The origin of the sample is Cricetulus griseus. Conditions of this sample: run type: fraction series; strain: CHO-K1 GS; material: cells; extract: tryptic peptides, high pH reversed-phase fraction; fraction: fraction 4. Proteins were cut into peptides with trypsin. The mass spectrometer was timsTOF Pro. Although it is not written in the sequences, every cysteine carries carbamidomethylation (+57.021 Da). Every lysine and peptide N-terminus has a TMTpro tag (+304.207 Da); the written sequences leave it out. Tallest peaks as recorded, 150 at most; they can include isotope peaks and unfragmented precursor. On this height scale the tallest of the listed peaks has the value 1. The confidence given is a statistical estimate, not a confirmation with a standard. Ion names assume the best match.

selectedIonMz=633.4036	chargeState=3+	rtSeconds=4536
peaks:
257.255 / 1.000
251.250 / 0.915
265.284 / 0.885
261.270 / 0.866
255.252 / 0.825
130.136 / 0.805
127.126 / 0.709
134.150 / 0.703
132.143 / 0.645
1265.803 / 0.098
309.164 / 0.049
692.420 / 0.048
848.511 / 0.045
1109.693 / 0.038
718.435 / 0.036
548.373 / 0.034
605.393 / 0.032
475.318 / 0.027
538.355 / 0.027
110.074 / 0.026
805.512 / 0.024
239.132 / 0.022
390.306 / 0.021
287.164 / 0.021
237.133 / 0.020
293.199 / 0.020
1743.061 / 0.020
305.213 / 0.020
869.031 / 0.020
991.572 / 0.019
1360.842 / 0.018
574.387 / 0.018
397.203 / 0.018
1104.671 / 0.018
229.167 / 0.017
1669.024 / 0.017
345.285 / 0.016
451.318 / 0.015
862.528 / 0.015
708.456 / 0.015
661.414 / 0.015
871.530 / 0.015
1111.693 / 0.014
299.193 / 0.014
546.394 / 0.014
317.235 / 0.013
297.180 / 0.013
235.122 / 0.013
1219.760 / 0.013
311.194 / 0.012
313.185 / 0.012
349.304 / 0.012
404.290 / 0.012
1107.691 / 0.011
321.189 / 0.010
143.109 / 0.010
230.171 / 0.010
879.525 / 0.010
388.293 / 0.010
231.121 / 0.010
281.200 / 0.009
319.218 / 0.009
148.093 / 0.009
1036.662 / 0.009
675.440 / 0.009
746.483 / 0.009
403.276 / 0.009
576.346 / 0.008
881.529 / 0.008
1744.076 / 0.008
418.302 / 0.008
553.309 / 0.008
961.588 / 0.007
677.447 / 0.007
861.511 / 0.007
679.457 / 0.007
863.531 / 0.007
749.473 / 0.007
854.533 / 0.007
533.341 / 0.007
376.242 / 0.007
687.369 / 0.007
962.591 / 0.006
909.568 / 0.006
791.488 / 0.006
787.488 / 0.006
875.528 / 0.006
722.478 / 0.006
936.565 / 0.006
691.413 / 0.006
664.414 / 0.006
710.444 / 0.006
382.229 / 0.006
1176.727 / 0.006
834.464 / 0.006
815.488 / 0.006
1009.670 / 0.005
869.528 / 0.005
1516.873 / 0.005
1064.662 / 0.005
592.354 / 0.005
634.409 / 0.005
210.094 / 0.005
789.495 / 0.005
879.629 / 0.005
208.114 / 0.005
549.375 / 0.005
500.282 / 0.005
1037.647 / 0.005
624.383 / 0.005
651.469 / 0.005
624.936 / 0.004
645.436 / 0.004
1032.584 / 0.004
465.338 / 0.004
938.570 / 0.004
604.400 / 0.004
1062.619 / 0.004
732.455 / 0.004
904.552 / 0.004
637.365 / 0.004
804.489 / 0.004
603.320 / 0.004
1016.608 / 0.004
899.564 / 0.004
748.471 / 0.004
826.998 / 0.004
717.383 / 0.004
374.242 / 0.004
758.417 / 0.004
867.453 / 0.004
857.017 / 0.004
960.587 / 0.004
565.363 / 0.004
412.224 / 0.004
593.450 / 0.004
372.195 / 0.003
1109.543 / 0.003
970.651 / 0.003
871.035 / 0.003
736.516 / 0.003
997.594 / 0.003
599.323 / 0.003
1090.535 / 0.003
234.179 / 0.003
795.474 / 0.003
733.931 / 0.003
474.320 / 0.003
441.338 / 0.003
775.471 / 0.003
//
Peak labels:
ion	m/z
reporter	127.126
reporter	130.136
reporter	132.143
reporter	134.150
intact tag	305.213
y(1)	451.318
y(2)	538.355
b(7)++	624.383
y(4)	708.456
y(5)-H2O	787.488
y(5)	805.512
y(6)	862.528
y(6) iso1	863.531
a(3)	879.629
y(7)	991.572
b(4)	1036.662
y(8)	1062.619
b(8)	1360.842
Interpretation: VKAEGPGLSK
Assignment confidence: probable
Other candidates: -
Modified residues: only the fixed ones; Theoretical neutral mass: 1897.1818 Da; Precursor mass error: +3.8 ppm; Bonds covered: 8 of 9; Stretches of unproven order: V1-K2
Looks chimeric with: IGVSGPK, charge 2, m/z 633.41; its peaks: b(2) 475.318, y(2) 548.373, b(3) 574.387, y(3) 605.393, y(4) 692.420, y(5) 791.488, b(6) 815.488, y(6) 848.511